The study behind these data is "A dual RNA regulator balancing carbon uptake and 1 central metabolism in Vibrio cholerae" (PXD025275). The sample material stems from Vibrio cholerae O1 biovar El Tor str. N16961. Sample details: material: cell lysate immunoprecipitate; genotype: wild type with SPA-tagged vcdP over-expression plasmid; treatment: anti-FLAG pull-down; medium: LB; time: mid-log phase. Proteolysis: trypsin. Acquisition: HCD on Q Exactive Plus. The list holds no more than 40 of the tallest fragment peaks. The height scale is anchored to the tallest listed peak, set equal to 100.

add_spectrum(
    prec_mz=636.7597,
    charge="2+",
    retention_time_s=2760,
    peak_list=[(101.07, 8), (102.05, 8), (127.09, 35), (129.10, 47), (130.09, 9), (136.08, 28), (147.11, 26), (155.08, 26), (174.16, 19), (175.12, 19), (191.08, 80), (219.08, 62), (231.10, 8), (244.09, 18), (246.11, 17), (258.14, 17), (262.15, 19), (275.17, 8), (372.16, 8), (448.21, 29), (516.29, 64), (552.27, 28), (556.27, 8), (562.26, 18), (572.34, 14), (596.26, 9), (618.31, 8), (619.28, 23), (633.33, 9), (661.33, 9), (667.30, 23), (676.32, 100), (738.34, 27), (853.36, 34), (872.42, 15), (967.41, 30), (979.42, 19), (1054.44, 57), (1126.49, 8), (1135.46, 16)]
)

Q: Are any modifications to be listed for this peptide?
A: Yes. Present: oxidation on M1.

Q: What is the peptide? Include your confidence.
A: M[Oxidation]ASNDADNYQK
Chance of being right: 99%
Could also be: n/a

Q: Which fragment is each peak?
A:
Q immonium	101.07
y1-H2O	129.10
y1-NH3	130.09
Y immonium	136.08
y1	147.11
b2-CH4SO	155.08
a2	191.08
b2	219.08
y2-NH3	258.14
y2	275.17
y4	552.27
y5	667.30
y6	738.34
y7	853.36
y8	967.41
y9	1054.44

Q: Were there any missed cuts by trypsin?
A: There are none.

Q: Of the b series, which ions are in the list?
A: b2.

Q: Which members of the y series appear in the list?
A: y1, y2, y4, y5, y6, y7, y8 and y9.

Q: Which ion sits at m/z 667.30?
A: mz=667.30; ion=y5; description=the last 5 residues (DNYQK), charge 1+